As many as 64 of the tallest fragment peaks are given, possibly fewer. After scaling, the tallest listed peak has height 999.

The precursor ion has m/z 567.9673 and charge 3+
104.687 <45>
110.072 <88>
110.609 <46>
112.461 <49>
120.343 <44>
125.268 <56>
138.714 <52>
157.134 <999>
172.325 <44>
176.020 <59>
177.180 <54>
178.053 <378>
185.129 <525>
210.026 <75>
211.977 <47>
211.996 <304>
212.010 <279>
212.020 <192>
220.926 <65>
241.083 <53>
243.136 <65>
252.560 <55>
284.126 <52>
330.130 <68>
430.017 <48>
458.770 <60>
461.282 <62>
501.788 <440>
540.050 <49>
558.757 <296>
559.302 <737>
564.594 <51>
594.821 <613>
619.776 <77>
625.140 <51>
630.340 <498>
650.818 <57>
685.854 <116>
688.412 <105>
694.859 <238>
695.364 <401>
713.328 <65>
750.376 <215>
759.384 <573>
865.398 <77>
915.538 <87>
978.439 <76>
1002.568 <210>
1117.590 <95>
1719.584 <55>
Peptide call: ALEEAAN[Deamidated]SGGLNLSARK - 99%
Elemental formula: C70H120N22O27 | Share of listed intensity explained: 67% | From protein: Leucine-rich repeat and calponin homology domain-containing protein 1 (LRCH1, Q9Y2L9) | Protein's organism: Homo sapiens | Precursor neutral mass: 1700.880 Da
Peak identities: 461.282 (y4); 688.412 (y6 +NL); 915.538 (y9 +GGL); 1002.568 (y10 +S); 501.788 (y10++); 1117.590 (y11 +N[Deamidated]); 559.302 (y11++); 594.821 (y12++ +A); 630.340 (y13++ +A); 694.859 (y14++ +E); 759.384 (y15++ +E); 185.129 (b2 +AL); 685.854 (y14-H2O++); 750.376 (y15-H2O++); 157.134 (a2); 243.136 (int. LE); 330.130 (int. EEA); 695.364 (y14++ isotope)

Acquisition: Organism: Homo sapiens. Experimental condition: strain: U2OS; material: cells; method: Q Exactive HF; fraction: F2. The proteins were cleaved with trypsin. Fragmentation method: HCD.